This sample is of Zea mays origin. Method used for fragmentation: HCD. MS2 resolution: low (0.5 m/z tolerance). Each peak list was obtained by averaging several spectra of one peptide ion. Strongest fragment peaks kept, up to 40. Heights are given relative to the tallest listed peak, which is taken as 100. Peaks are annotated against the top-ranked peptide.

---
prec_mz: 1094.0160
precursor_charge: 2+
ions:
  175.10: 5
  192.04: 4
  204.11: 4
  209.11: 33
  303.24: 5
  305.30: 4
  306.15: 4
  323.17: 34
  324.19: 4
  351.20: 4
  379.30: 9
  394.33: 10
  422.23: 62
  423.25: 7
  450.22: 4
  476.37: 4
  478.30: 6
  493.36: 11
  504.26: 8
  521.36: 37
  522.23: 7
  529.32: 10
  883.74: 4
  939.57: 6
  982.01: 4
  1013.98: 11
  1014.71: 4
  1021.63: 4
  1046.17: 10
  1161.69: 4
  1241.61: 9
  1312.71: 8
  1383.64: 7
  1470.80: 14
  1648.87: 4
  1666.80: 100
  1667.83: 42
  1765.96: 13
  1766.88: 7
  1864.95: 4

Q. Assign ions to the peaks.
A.
- y1, 175.10
- b2-NH3, 192.04
- b2, 209.11
- y3, 303.24
- b3-H2O, 305.30
- b3-NH3, 306.15
- b3, 323.17
- a4, 394.33
- b4, 422.23
- b4 iso1, 423.25
- a5, 493.36
- b5-NH3, 504.26
- b5, 521.36
- b5 iso1, 522.23
- y5, 529.32
- y18²⁺, 883.74
- y10, 1021.63
- y12, 1241.61
- y13, 1312.71
- y14, 1383.64
- y15, 1470.80
- y17-H2O, 1648.87
- y17, 1666.80
- y17 iso1, 1667.83
- y18, 1765.96
- y18 iso1, 1766.88
- y19, 1864.95

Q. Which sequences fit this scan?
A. AHNVVPVSAAGYSSC[Carbamidomethyl]SAPEGAR - secure, 99%